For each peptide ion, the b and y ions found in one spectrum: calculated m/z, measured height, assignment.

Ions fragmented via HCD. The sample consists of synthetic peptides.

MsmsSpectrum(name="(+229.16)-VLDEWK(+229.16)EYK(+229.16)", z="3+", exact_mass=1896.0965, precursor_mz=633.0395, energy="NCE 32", mzs=[784.940, 761.421, 728.398, 686.392, 679.890, 670.884, 668.382, 615.368, 606.363, 557.350, 539.339, 513.323, 442.323, 376.276, 329.239], intensities=[60, 9, 30, 24, 23, 100, 13, 11, 41, 64, 21, 12, 14, 17, 29], assignment=["y8 2+", "b8 2+", "y7 2+", "b4", "b7 2+", "y6 2+", "y3", "b6 2+", "y5 2+", "b3", "y2", "y4 2+", "b2", "y1", "b1"])

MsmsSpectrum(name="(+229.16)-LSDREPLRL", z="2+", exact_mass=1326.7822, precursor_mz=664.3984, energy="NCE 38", mzs=[1040.594, 830.457, 783.484, 701.414, 627.382, 598.851, 545.313, 520.801, 498.340, 493.275, 430.286, 415.732, 392.245, 351.211, 343.254, 288.203, 132.102], intensities=[10, 21, 23, 10, 10, 100, 68, 9, 53, 3, 3, 6, 21, 4, 14, 6, 3], assignment=["b7", "b5", "y6", "b4", "y5", "b8 2+", "b3", "b7 2+", "y4", "y8 2+", "b2", "b5 2+", "y6 2+", "b4 2+", "b1", "y2", "y1"])

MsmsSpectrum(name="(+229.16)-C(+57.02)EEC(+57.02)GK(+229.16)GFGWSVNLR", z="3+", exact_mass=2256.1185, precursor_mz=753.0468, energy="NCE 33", mzs=[1042.011, 985.469, 878.913, 869.948, 835.397, 805.427, 742.357, 725.412, 713.847, 611.802, 175.119], intensities=[100, 100, 50, 50, 50, 50, 100, 50, 50, 50, 100], assignment=["b14 2+", "b13 2+", "b11 2+", "y13 2+", "b10 2+", "y12 2+", "b9 2+", "y11 2+", "b8 2+", "b6 2+", "y1"])

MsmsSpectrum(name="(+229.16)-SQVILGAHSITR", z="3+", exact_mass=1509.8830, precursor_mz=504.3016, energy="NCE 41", mzs=[967.568, 898.556, 854.484, 827.519, 770.497, 741.400, 684.379, 657.413, 613.342, 544.329, 476.283, 445.261, 427.746, 389.251, 371.204, 342.693, 317.202, 307.174, 276.167, 175.119], intensities=[4, 4, 25, 14, 7, 38, 6, 36, 16, 99, 44, 100, 1, 8, 3, 2, 12, 13, 5, 19], assignment=["y9", "b7", "y8", "b6", "b5", "y7", "y6", "b4", "y5", "b3", "y4", "b2", "y8 2+", "y3", "y7 2+", "y6 2+", "b1", "y5 2+", "y2", "y1"])

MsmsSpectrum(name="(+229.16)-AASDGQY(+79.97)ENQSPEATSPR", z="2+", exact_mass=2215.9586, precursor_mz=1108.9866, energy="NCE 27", mzs=[1686.685, 1643.670, 1460.589, 1373.557, 1215.560, 1131.456, 1086.517, 1002.413, 972.474, 844.416, 759.383, 757.384, 574.303, 531.289, 460.251, 459.276, 372.244, 359.204, 301.207, 272.172], intensities=[6, 49, 10, 9, 4, 8, 9, 4, 5, 15, 5, 23, 100, 20, 6, 9, 12, 14, 12, 18], assignment=["b13", "y14", "b11", "b10", "y11", "b8", "y10", "b7", "y9", "y8", "b6", "y7", "b4", "y5", "y4", "b3", "b2", "y3", "b1", "y2"])